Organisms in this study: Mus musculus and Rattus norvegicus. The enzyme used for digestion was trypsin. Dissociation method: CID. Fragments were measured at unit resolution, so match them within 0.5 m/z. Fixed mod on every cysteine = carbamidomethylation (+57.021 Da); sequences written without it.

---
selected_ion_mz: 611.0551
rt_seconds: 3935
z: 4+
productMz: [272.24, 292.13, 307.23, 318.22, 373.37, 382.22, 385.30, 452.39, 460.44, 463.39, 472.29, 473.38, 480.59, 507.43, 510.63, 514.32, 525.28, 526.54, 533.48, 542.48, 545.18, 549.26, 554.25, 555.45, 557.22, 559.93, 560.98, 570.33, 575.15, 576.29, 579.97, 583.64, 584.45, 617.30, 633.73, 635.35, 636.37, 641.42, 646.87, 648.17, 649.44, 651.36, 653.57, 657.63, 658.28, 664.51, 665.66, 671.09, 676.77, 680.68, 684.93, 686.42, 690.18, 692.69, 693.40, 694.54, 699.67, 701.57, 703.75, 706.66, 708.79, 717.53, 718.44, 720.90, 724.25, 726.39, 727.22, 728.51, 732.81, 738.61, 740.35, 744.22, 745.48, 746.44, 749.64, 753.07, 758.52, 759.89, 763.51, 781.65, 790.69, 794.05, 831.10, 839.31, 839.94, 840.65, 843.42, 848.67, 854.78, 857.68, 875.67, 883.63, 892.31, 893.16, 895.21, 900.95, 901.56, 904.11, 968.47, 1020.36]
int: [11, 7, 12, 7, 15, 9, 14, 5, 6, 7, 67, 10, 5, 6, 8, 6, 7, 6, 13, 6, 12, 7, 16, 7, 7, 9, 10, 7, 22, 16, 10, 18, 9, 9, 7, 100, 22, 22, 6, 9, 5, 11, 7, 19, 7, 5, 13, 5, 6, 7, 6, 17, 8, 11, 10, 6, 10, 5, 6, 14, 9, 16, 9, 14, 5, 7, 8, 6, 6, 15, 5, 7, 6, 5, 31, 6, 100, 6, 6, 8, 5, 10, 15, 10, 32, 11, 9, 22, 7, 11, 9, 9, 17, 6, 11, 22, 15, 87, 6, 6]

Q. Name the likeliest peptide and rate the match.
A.
1. AGVQWVPTYRPEMYQYSLPR (99%)

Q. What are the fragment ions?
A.
m/z 272.24: y2 +PR
m/z 385.30: y3 +L
m/z 472.29: y4 +S
m/z 635.35: y5 +Y
m/z 763.51: y6 +Q
m/z 382.22: y6²⁺
m/z 900.95: y14²⁺
m/z 641.42: b6
m/z 579.97: b10²⁺
m/z 758.52: b13²⁺ +PEM
m/z 839.94: b14²⁺ +Y
m/z 904.11: b15²⁺ +Q
m/z 745.48: y6-H2O
m/z 525.28: b5-NH3
m/z 749.64: b13-H2O²⁺
m/z 831.10: b14-H2O²⁺
m/z 473.38: y4+i
m/z 636.37: y5+i

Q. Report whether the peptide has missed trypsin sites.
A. No.